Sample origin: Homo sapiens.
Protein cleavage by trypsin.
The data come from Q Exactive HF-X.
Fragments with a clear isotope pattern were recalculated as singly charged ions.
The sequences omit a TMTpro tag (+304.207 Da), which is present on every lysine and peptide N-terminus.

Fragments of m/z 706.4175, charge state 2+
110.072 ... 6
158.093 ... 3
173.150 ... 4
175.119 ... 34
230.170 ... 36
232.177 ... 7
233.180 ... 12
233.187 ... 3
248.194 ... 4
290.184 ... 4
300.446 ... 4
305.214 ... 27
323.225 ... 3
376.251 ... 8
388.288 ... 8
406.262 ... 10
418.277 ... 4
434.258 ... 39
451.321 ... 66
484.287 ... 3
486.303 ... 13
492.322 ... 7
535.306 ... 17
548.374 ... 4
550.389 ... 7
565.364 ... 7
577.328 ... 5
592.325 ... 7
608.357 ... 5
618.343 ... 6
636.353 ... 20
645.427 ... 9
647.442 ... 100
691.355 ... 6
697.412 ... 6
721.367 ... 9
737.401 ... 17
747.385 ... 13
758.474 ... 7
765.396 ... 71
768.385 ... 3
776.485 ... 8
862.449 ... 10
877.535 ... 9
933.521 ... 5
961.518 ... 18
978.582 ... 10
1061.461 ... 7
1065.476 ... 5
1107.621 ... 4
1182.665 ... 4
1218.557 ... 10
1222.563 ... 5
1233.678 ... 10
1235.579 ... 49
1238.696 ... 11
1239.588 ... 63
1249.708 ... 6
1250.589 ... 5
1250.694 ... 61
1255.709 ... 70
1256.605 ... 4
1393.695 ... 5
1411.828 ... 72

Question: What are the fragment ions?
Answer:
451.32 → y(1)
550.39 → y(2)
647.44 → y(3)
776.49 → y(4)
877.54 → y(5)
978.58 → y(6)
434.26 → b(1)
535.31 → b(2)
636.35 → b(3)
765.40 → b(4)
862.45 → b(5)
961.52 → b(6)
758.47 → y(4)-H2O
618.34 → b(3)-H2O
747.39 → b(4)-H2O
406.26 → a(1)
608.36 → a(3)
737.40 → a(4)
933.52 → a(6)
697.41 → p-H2O²⁺
1411.83 → p
305.21 → whole tag

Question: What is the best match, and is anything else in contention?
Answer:
#1 ETTEPVK, 99%